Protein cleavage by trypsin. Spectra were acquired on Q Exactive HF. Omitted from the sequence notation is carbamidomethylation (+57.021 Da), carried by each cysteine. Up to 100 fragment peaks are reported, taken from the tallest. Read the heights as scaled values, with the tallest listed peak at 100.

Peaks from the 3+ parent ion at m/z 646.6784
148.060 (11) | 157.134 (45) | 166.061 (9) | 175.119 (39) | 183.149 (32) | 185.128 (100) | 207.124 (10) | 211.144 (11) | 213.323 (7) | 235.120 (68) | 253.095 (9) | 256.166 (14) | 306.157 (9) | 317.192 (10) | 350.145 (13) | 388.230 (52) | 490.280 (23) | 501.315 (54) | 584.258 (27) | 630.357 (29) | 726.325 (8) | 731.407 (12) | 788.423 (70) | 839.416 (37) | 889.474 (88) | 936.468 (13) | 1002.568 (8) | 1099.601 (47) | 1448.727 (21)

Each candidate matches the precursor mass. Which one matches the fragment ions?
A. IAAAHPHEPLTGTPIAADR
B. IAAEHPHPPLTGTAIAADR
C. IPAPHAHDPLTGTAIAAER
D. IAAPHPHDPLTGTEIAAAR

Answer: D, IAAPHPHDPLTGTEIAAAR. Series b and y, matched ions: 3 for A, 3 for B, 10 for C and 15 for D.

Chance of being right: 0.99
Annotated peaks: a2 (157.134), y1 (175.119), PL-CO internal (183.149), b2 (185.128), PH-CO internal (207.124), PL internal (211.144), PH internal (235.120), HD internal (253.095), b3 (256.166), APH internal (306.157), y3 (317.192), PHD internal (350.145), y4 (388.230), b5 (490.280), y5 (501.315), PHPHD internal (584.258), y6 (630.357), y7 (731.407), y8 (788.423), b8 (839.416), y9 (889.474), b9 (936.468), y10 (1002.568), y11 (1099.601)